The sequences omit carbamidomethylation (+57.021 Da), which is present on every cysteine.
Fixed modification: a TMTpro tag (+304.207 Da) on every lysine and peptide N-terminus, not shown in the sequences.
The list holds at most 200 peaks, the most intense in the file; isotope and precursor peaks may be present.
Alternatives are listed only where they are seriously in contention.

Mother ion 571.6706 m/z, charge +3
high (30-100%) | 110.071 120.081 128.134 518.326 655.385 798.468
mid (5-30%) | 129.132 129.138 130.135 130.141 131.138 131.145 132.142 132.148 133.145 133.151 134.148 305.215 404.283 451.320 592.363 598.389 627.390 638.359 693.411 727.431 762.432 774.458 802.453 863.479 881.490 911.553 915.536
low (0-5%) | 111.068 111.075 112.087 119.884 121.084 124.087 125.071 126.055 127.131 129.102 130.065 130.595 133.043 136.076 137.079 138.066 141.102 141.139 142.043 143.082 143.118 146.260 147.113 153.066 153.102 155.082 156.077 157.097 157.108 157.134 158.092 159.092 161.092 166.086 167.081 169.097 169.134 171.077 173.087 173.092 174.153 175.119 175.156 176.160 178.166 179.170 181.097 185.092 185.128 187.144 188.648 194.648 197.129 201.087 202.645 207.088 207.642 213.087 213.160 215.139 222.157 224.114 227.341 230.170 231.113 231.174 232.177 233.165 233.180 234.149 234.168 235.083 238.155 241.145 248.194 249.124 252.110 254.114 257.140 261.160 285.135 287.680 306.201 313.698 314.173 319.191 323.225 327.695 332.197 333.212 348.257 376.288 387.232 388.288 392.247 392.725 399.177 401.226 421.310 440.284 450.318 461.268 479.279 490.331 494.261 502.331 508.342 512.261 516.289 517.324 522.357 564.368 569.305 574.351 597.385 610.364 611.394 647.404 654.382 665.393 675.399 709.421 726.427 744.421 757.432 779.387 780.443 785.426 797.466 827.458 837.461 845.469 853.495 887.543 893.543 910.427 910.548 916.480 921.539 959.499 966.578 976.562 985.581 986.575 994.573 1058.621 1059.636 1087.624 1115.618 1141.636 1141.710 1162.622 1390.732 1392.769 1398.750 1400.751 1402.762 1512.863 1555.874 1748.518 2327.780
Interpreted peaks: 451.320 [y1], 598.389 [y2], 727.431 [y3], 798.468 [y4], 911.553 [y5], 1058.621 [y6], 404.283 [b1], 518.326 [b2], 655.385 [b3], 802.453 [b4], 915.536 [b5], 986.575 [b6], 1115.618 [b7], 709.421 [y3-H2O], 893.543 [y5-H2O], 638.359 [b3-NH3], 319.191 [b3-H2O 2+], 785.426 [b4-NH3], 392.725 [b4-H2O 2+], 376.288 [a1], 490.331 [a2], 627.390 [a3], 774.458 [a4], 887.543 [a5], 1087.624 [a7], 157.134 [internal IA-CO], 173.092 [internal AE-CO], 185.128 [internal IA], 201.087 [internal AE], 224.114 [internal NH-CO], 233.165 [internal FI-CO], 252.110 [internal NH], 257.140 [internal HF-CO], 261.160 [internal FI], 285.135 [internal HF], 314.173 [internal IAE], 332.197 [internal FIA], 399.177 [internal NHF], 512.261 [internal NHFI], 110.071 [immonium H], 120.081 [immonium F], 305.215 [tag ion], 127.131 [reporter], 128.134 [reporter], 129.132 [reporter], 129.138 [reporter], 130.135 [reporter], 130.141 [reporter], 131.138 [reporter], 131.145 [reporter], 132.142 [reporter], 132.148 [reporter], 133.145 [reporter], 133.151 [reporter], 134.148 [reporter], 111.075 [immonium H M+1], 121.084 [immonium F M+1], 234.168 [internal FI-CO M+1]
Sequence: VNHFIAEFK
Estimated confidence: high
PTMs: only the fixed ones | Elemental formula: C69[13C]14H127N15[15N]4O19 | Calculated mass: 1711.9907 Da | Precursor error: -0.4 ppm | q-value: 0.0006 | Measured neutral mass: 1711.990 Da

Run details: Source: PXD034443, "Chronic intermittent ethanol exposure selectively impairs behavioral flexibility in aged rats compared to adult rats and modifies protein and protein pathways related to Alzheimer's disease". Origin (species): Rattus norvegicus. Recorded for this sample: material: hippocampus; time: aged (70 weeks old at start); tmt mix: ethanol gavage and water gavage rats; fraction: 13. Digested with trypsin. Which instrument? Q Exactive HF.